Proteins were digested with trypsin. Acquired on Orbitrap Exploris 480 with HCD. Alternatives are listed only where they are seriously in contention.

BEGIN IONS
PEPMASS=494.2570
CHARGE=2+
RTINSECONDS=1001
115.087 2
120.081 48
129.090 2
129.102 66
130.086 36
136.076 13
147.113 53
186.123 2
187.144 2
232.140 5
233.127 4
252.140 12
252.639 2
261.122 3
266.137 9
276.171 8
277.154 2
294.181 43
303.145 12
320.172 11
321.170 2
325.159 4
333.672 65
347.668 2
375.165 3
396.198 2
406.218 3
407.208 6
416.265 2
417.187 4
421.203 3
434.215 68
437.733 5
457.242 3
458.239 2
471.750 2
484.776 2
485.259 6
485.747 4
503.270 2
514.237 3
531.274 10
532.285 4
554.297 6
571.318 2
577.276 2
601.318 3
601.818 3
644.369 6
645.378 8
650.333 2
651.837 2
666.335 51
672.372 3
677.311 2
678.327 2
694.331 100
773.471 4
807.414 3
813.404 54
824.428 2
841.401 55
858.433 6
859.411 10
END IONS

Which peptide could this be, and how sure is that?
YRNPYFK
Probability: 99%

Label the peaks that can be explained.
| m/z | ion |
|---|---|
| 120.081 | imm F |
| 129.102 | y1-H2O |
| 130.086 | y1-NH3 |
| 136.076 | imm Y |
| 147.113 | y1 |
| 233.127 | int PY-CO |
| 261.122 | int PY |
| 266.137 | b4^2 |
| 276.171 | y2-H2O |
| 277.154 | y2-NH3 |
| 294.181 | y2 |
| 303.145 | b2-NH3 |
| 320.172 | b2 |
| 347.668 | b5^2 |
| 375.165 | int NPY |
| 406.218 | a3 |
| 417.187 | b3-NH3 |
| 421.203 | b6^2 |
| 434.215 | b3 |
| 457.242 | y3 |
| 485.747 | precursor-NH3^2 |
| 503.270 | a4 |
| 514.237 | b4-NH3 |
| 531.274 | b4 |
| 554.297 | y4 |
| 666.335 | a5 |
| 677.311 | b5-NH3 |
| 694.331 | b5 |
| 807.414 | y6-NH3 |
| 813.404 | a6 |
| 841.401 | b6 |

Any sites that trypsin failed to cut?
The sequence shows 1: after R2.

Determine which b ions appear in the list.
b2, b3, b4, b5 and b6.

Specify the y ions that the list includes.
y1, y2, y3 and y4.